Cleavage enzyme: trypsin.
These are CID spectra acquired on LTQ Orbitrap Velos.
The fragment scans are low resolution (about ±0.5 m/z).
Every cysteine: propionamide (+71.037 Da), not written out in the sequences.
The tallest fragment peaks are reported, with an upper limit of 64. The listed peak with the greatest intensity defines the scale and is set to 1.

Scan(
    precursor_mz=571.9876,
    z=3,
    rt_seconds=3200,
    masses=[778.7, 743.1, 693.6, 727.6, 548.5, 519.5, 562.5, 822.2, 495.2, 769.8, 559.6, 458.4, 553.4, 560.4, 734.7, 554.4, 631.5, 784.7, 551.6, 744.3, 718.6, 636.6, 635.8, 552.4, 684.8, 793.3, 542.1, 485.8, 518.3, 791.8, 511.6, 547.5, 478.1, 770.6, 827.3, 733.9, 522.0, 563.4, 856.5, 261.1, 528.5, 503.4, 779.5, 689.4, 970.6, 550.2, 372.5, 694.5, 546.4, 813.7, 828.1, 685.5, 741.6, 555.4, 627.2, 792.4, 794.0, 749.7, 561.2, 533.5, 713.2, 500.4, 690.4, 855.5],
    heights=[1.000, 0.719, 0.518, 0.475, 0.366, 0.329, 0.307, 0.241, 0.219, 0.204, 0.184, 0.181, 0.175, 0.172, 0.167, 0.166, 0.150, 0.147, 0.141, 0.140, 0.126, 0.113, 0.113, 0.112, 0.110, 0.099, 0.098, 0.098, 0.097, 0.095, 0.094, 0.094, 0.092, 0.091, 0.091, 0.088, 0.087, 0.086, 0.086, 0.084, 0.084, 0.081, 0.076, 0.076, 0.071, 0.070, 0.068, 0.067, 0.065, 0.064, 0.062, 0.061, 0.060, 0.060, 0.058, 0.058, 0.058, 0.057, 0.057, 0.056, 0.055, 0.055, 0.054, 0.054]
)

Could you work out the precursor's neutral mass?
1712.941 Da, the result of (m/z minus 1.00728) times 3.

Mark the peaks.
y2 +NK 261.1; y4 +KE 518.3; y5 +I 631.5; y10++ 635.8; y11++ +D 693.6; y12++ +V 743.1; y13++ +A 778.7; y13+++ 519.5; y14++ +S 822.2; y14+++ 548.5; b7 713.2; b9 +QE 970.6; b9++ 485.8; b13++ 727.6; b14++ +N 784.7; y7-H2O 855.5; b13-H2O++ 718.6

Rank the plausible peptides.
#1 ASAVDRLQELIKENK (prob. 0.99)

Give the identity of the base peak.
You are looking at y13++ at m/z 778.7, which corresponds to the last 13 residues (AVDRLQELIKENK), charge 2+.

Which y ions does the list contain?
y2, y4, y5, y10, y11, y12, y13 and y14.